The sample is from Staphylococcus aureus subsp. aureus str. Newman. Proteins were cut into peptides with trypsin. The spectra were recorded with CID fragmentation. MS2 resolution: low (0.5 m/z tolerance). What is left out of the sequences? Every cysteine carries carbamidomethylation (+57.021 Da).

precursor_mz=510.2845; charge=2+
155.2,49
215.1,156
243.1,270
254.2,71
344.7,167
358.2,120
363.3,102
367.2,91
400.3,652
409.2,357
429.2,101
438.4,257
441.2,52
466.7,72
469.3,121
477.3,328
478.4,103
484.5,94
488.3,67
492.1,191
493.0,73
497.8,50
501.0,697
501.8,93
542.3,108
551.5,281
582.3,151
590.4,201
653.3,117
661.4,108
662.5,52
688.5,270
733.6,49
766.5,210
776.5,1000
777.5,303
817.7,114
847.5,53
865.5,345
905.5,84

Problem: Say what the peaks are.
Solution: 155.2 is y1 +K[+8.0142], 254.2 is y2 +V, 367.2 is y3 +L, 438.4 is y4 +A, 551.5 is y5 +I, 688.5 is y6 +H, 344.7 is y6²⁺, 817.7 is y7 +E, 409.2 is y7²⁺, 469.3 is b4, 582.3 is b5 +I, 653.3 is b6 +A, 766.5 is b7 +L, 865.5 is b8 +V, 400.3 is y7-H2O²⁺, 847.5 is b8-H2O, 441.2 is a4, 501.0 is prec-H2O²⁺

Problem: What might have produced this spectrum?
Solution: SDEHIALVK[+8.0142]
Chance of being right: 99%

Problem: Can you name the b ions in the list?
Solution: b4, b5, b6, b7 and b8.

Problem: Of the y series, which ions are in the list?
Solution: y1, y2, y3, y4, y5, y6 and y7.

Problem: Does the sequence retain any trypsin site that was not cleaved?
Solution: None present.

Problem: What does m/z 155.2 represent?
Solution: Ion y1 is the peak at m/z 155.2: the last residue (K), charge 1+.